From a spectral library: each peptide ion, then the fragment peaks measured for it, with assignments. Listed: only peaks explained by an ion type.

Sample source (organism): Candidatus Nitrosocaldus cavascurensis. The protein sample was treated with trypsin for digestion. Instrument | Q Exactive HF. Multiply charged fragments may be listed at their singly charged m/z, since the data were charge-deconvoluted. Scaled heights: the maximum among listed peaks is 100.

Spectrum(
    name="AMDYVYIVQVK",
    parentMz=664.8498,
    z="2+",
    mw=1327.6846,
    mzs=[104.053, 129.102, 130.086, 136.075, 147.113, 175.090, 203.085, 228.134, 228.171, 235.144, 246.181, 247.075, 249.160, 251.102, 263.139, 277.155, 279.097, 318.111, 327.202, 341.217, 356.229, 357.213, 374.240, 376.223, 378.165, 410.137, 426.203, 453.179, 473.308, 475.290, 481.175, 504.280, 541.229, 586.392, 620.325, 749.454, 848.522, 994.560, 1011.583, 1126.613],
    intensities=[7, 12, 7, 27, 13, 85, 43, 15, 4, 8, 11, 17, 8, 39, 11, 13, 22, 79, 7, 10, 12, 11, 25, 12, 31, 6, 6, 19, 47, 6, 17, 10, 13, 25, 35, 100, 41, 26, 22, 35],
    ion=["imm(M)", "y1-18", "y1-17", "imm(Y)", "y1", "a2", "b2", "int. VQ", "y2-18", "int. YV-28", "y2", "int. MD", "int. YI-28", "int. DY-28", "int. YV", "int. YI", "int. DY", "b3", "int. VQV", "int. IVQ", "y3-18", "y3-17", "y3", "int. VYI", "int. DYV", "int. MDY", "int. YVY", "a4", "y4", "int. VYIV", "b4", "int. YIVQ", "int. DYVY", "y5", "y10-18^2", "y6", "y7", "y8-17", "y8", "y9"]
)
Assignment confidence: 99%

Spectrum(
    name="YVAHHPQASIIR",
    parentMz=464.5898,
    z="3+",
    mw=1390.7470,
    mzs=[110.072, 136.076, 158.092, 175.119, 181.108, 198.124, 209.103, 226.119, 235.119, 235.144, 247.130, 263.139, 275.125, 297.156, 308.172, 335.207, 346.162, 443.240, 445.231, 471.235, 488.318, 559.357, 580.296, 608.294, 670.387, 687.415, 766.457, 767.441, 784.467, 903.516, 921.527, 1058.587, 1129.622, 1228.690],
    intensities=[24, 71, 1, 10, 3, 2, 14, 8, 2, 43, 2, 5, 6, 2, 7, 5, 18, 3, 3, 3, 4, 13, 5, 3, 3, 11, 1, 6, 100, 13, 40, 7, 22, 11],
    ion=["imm(H)", "imm(Y)", "y1-17", "y1", "int. AH-28", "int. PQ-28", "int. AH", "int. PQ", "int. HP", "a2", "int. HH-28", "b2", "int. HH", "int. PQA", "int. VAH", "y6-18^2", "int. AHH", "a4", "int. VAHH", "b4", "y4", "y5", "a5", "b5", "y6-17", "y6", "y7-18", "y7-17", "y7", "y8-18", "y8", "y9", "y10", "y11"]
)
Assignment confidence: 99%